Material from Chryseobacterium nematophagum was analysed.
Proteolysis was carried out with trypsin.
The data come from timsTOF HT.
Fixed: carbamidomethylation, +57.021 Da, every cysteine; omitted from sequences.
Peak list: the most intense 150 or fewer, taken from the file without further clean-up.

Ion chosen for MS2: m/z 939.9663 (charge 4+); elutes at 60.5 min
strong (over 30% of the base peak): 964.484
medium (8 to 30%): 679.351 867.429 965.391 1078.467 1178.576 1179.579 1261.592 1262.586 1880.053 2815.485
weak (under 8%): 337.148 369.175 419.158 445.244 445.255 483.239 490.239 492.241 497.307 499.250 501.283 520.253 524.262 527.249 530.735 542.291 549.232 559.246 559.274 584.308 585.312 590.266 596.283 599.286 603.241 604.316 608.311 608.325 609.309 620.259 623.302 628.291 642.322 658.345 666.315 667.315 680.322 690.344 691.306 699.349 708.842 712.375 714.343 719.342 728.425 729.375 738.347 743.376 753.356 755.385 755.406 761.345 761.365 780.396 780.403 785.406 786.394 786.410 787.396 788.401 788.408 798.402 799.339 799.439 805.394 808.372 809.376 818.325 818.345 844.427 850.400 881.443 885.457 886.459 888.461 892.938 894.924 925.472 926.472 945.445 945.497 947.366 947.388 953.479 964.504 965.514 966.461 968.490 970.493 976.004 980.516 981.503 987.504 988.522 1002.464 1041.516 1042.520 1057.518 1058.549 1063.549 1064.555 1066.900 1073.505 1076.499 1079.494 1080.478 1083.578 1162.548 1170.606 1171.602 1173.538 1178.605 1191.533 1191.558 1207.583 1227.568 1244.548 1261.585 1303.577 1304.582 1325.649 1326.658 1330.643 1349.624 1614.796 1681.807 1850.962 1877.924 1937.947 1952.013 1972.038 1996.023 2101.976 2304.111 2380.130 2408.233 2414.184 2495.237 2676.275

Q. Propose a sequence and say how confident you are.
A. NGTFEASEQ[Deamidated]ILASPTSTATPVTNLFDVPSTAYNGVR (95%)

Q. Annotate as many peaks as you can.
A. 445.26 y4 | 549.23 b5 | 559.27 PTSTAT internal | 603.24 b6-NH3 | 608.31 y5 | 609.31 y5 M+1 | 620.26 b6 | 679.35 y6 | 780.40 y7 | 818.33 b8-H2O | 850.40 y8-NH3 | 867.43 y8 | 925.47 y17 2+ | 947.39 b9-H2O | 964.48 y9 | 965.39 b9 | 976.00 y18 2+ | 1063.55 y10 | 1064.56 y10 M+1 | 1078.47 b10 | 1173.54 b11-H2O | 1178.58 y11 | 1179.58 y11 M+1 | 1191.56 b11 | 1262.59 b12 | 1325.65 y12 | 1326.66 y12 M+1 | 1349.62 b13 | 2408.23 y23 | 2414.18 b24-H2O | 2495.24 y24 | 2676.28 b26-H2O

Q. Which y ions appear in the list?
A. y4, y5, y6, y7, y8, y9, y10, y11, y12, y17, y18, y23 and y24.

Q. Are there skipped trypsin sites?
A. Missed sites: 0.

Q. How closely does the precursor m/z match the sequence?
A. The m/z calculates to 939.9614, so the error is +5.2 ppm.

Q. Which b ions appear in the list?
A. b5, b6, b9, b10, b11, b12 and b13.